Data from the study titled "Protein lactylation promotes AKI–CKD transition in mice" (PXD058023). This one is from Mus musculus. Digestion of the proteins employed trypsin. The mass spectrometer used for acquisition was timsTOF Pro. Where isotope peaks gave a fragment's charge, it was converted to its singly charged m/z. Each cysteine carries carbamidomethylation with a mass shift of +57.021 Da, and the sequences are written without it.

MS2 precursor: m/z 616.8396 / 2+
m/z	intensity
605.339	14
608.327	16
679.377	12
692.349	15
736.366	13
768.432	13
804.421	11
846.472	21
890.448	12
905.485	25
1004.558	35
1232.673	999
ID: DIVHK[hydroxyisobutyryl]ELHR
Reliability: 40%
Identified fragments:
* 608.327 = prec-NH3(2+)
* 679.377 = b(5)
* 768.432 = y(5)
* 905.485 = y(6)
* 1004.558 = y(7)
* 1232.673 = prec